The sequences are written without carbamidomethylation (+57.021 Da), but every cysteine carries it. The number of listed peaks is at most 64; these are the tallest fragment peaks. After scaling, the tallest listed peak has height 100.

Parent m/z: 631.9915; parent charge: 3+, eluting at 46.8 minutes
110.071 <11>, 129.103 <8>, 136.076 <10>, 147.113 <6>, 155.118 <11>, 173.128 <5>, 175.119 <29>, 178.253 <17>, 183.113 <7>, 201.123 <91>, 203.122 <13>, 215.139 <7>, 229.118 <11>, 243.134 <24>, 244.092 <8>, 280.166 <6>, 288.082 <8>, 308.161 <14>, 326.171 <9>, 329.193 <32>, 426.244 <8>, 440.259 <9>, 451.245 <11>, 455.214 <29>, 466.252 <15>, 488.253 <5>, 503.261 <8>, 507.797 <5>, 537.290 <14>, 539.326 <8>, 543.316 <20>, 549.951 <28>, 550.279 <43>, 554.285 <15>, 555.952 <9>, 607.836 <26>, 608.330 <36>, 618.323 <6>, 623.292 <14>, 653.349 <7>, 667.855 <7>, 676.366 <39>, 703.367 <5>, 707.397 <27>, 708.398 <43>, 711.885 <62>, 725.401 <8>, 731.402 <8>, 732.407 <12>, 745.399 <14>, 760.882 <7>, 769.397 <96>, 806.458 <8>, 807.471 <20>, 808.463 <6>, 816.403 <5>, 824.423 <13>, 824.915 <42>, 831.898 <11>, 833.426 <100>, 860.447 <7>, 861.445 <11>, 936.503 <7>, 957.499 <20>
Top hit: DIQDAHEAIRPTSVWR
Posterior probability: 0.99
Modifications: none | Formula: C82H128N26O26 | Theoretical neutral mass: 1892.9493 Da | Error: +1.8 ppm | Intensity explained: 49% | Bonds covered: 9 of 15 | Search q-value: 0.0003 | Precursor neutral mass: 1892.953 Da | Order not fixed by the main ion series: D1-I2, I9-R10, P11-W15
Interpreted peaks:
mz,ion
110.071,imm(H)
175.119,y1
201.123,a2
229.118,b2
244.092,internal-QD
507.797,y8^2
543.316,y9^2
555.952,y14^3
607.836,y10^2
667.855,y11-NH3^2
676.366,y11^2
703.367,y12-NH3^2
711.885,y12^2
745.399,y6
760.882,y13-NH3^2
769.397,y13^2
824.423,y14-H2O^2
824.915,y14-NH3^2
833.426,y14^2

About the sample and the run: The sample originates from Moorella thermoacetica ATCC 39073. Conditions of this sample: strain: ATCC 39073. Cleaved with trypsin. Data were collected with HCD fragmentation on Orbitrap Fusion Lumos.